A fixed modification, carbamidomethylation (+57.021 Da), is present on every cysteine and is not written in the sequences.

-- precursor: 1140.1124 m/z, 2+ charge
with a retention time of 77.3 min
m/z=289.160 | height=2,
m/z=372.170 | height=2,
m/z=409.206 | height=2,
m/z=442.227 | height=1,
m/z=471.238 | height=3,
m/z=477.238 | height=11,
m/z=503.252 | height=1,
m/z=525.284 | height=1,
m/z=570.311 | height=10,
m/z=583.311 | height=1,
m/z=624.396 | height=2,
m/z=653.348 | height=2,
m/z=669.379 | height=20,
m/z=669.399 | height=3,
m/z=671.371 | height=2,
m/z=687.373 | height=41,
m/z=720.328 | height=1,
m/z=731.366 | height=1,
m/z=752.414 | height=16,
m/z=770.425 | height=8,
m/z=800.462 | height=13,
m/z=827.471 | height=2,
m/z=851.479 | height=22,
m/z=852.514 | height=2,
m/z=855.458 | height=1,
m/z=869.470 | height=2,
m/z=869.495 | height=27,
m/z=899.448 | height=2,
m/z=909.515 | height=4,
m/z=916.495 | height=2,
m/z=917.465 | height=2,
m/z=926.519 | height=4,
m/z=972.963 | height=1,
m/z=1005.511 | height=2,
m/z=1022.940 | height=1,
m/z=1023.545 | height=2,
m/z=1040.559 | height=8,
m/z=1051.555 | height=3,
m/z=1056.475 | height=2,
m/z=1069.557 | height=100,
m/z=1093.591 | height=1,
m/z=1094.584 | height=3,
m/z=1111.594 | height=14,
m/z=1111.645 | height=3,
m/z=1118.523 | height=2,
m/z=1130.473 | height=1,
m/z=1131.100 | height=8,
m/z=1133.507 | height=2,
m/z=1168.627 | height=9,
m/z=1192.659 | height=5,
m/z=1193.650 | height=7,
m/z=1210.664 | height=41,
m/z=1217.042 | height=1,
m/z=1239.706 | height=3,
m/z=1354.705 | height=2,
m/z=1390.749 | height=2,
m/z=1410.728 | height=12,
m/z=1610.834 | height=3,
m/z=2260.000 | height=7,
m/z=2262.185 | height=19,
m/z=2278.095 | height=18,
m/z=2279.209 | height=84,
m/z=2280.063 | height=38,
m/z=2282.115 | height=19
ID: VLEEVVTVGNAVPGDIPISTNR
Certainty: firm
Modified residues: none; Formula: C99H167N27O34; Precursor error: -2.9 ppm; Intensity explained: 73%; Bonds covered: 13 of 21; Observed mass: 2278.210 Da; Order not shown by the fragments: V1-E4, P13-D15, P17-I18, S19-T20, N21-R22
Assignments: y2 at 289.160, y4 at 477.238, y6 at 687.373, y7 at 800.462, y10 at 1069.557, y11 at 1168.627, y14 at 1410.728, y16 at 1610.834, y17^2 at 855.458, b4 at 471.238, b5 at 570.311, b6 at 669.379, b7 at 770.425, b8 at 869.495, b9 at 926.519, b10 at 1040.559, b11 at 1111.594, b12 at 1210.664, y10-H2O at 1051.555, b7-H2O at 752.414, b8-H2O at 851.479, b11-H2O at 1093.591, b12-H2O at 1192.659, parent-H2O^2 at 1131.100, parent at 2279.209

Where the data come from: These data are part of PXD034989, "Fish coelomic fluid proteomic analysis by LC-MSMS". Protease: trypsin. Spectrometer: timsTOF Pro.